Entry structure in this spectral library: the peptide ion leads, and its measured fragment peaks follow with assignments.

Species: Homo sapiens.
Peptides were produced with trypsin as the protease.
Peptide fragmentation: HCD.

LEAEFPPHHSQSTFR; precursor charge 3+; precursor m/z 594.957
110.07 : 29 = immonium H
112.35 : 2
120.08 : 45 = immonium F
126.06 : 2
129.10 : 3
152.11 : 10
155.08 : 4
158.09 : 3 = y1-NH3
166.06 : 3
170.12 : 3
173.09 : 13 = internal EA-CO
173.13 : 9
175.12 : 18 = y1
180.10 : 3
183.08 : 8 = internal EA-H2O
195.11 : 3 = internal PP
197.13 : 14
201.09 : 24 = internal EA
207.12 : 3 = internal PH-CO
215.14 : 100 = a2
217.13 : 10 = internal FP-CO
219.15 : 4
223.16 : 4
235.12 : 17 = internal PH
243.13 : 79 = b2
245.13 : 4 = internal FP
249.12 : 4 = internal TF
251.15 : 7
258.10 : 4
261.16 : 2
275.13 : 16 = internal HH
277.12 : 4 = internal EF
284.01 : 9
286.01 : 3
299.06 : 2
309.14 : 2
314.17 : 11 = b3
317.18 : 3
322.19 : 4 = y2
324.17 : 3
330.13 : 2 = internal EAE
348.16 : 7 = internal AEF
355.07 : 11
357.07 : 9
402.17 : 4
415.22 : 3
449.42 : 2
469.23 : 4 = internal PPHH
500.24 : 9 = y8++
510.27 : 3 = y4
555.51 : 2
597.29 : 16 = y10++
638.32 : 4 = y5
670.83 : 2 = y11++
671.85 : 2
725.36 : 47 = y6
771.35 : 3
782.01 : 2
862.42 : 36 = y7
999.48 : 10 = y8
1001.47 : 3
1096.54 : 31 = y9
1193.58 : 8 = y10
1194.60 : 7
Match confidence: near certain

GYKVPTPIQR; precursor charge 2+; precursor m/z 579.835
101.07 : 1 = immonium Q
102.06 : 2
110.07 : 4
112.05 : 3
120.08 : 2
129.10 : 68
133.13 : 2
136.06 : 3
136.08 : 11 = immonium Y
137.12 : 2
143.12 : 14
171.11 : 4 = internal PT-CO
175.12 : 3 = y1
179.08 : 1
181.14 : 1
183.15 : 4
185.16 : 5
193.10 : 7 = a2
199.11 : 1 = internal PT
210.16 : 1
213.16 : 2
221.09 : 1 = b2
228.17 : 2 = internal KV
256.17 : 2
286.15 : 1 = y2-NH3
292.16 : 1 = internal YK
300.16 : 2
312.05 : 1
329.18 : 3
330.06 : 1
331.20 : 2
333.19 : 3
349.19 : 7 = b3
356.21 : 2 = y6++
414.21 : 2
420.26 : 4 = a4
430.24 : 10 = b4-H2O
446.25 : 2
448.26 : 32 = b4
469.79 : 1 = y8++
470.30 : 2 = y8++ iso1
496.29 : 2 = y4-NH3
513.31 : 4 = y4
522.32 : 2
543.26 : 1
583.31 : 2
614.36 : 2 = y5
657.35 : 2
661.39 : 3
665.37 : 3
667.39 : 3
685.37 : 1
693.41 : 3 = y6-H2O
694.39 : 3 = y6-NH3
696.39 : 1
711.41 : 100 = y6
764.37 : 1
810.48 : 17 = y7
812.50 : 2
859.46 : 2
938.58 : 2 = y8
939.57 : 1
970.49 : 1
988.50 : 4
Match confidence: near certain